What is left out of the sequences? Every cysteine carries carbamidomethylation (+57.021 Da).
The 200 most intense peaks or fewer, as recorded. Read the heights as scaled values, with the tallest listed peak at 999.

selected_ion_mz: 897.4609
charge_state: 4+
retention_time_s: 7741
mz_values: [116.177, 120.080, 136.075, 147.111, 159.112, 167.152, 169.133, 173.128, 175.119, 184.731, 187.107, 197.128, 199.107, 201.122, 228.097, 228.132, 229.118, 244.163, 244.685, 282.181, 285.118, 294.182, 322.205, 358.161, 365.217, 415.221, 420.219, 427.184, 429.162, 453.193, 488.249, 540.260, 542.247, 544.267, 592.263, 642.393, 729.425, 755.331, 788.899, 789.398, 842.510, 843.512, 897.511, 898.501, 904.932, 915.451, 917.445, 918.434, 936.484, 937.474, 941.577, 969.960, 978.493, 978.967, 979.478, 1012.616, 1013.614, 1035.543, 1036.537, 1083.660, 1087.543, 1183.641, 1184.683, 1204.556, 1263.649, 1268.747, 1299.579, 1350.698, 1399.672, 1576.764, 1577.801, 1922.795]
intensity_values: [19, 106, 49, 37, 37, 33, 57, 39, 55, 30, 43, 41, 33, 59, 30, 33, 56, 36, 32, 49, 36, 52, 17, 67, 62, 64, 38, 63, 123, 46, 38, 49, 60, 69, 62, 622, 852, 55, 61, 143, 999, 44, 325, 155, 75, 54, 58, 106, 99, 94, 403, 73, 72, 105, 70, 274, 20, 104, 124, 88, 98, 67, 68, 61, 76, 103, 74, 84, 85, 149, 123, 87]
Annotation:
  120.080 imm(F)
  136.075 imm(Y)
  159.112 a2
  169.133 internal PV-CO
  173.128 internal SI-CO
  175.119 y1
  187.107 b2
  197.128 internal PV
  201.122 internal SI
  229.118 internal ID
  282.181 b3-H2O
  358.161 internal IDE
  365.217 y7++
  415.221 b4
  544.267 b5
  642.393 y6
  729.425 y7
  842.510 y8
  843.512 y8 iso1
  904.932 b16-H2O++
  915.451 b8-H2O
  941.577 y9
  1012.616 y10
  1013.614 y10 iso1
  1083.660 y11
  1577.801 y30-H2O++
ID: VSIDELFESYDKGELTEVFGSGTAAVISPVGTLR
Certainty: 0.90
Modified residues: none
Error: +1.5 ppm
Explained intensity: 56%
Source protein: Probable branched-chain-amino-acid aminotransferase (ilvE, P63512)
Protein's organism: Staphylococcus aureus
Order taken from the database: V1-S2, I3-D4, L6-T23, P29-L33

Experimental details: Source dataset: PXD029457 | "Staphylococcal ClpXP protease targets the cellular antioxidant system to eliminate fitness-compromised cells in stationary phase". Organism of origin: Staphylococcus aureus. Peptides were generated by digestion with trypsin. MS used: Orbitrap Fusion Lumos.